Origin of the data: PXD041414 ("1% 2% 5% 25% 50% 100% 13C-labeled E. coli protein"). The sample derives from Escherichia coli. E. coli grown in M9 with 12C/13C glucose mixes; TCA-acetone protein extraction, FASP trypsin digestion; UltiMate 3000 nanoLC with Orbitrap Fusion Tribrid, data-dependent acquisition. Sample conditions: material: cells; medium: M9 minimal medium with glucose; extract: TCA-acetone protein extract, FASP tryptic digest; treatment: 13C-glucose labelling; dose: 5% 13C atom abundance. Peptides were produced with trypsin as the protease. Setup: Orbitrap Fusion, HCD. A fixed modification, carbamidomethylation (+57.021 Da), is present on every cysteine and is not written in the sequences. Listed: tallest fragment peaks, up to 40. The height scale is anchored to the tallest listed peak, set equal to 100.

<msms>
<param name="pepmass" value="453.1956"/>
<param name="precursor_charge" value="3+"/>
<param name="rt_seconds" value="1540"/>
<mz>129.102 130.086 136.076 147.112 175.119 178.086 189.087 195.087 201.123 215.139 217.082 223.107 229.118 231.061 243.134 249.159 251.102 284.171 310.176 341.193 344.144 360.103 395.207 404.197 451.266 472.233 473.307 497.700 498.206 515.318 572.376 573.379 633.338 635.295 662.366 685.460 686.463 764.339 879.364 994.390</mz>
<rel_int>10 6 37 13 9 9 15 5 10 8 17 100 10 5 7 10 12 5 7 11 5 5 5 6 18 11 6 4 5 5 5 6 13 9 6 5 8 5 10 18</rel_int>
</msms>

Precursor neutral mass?
Evaluating 3 × (m/z − 1.00728) gives 1356.565 Da.

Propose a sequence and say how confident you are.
{"SYIDDEYMGHK": "99%"}

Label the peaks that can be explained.
129.102 (y1-H2O+) | 130.086 (y1-NH3+) | 136.076 (immonium Y) | 147.112 (y1+) | 195.087 (internal GH) | 201.123 (internal ID-CO) | 223.107 (a2+) | 229.118 (internal ID) | 231.061 (internal DD) | 251.102 (b2+) | 284.171 (y2+) | 341.193 (y3+) | 344.144 (internal IDD) | 360.103 (internal DDE) | 472.233 (y4+) | 497.700 (y8++) | 498.206 (y8++ 13C) | 635.295 (y5+) | 764.339 (y6+) | 879.364 (y7+) | 994.390 (y8+)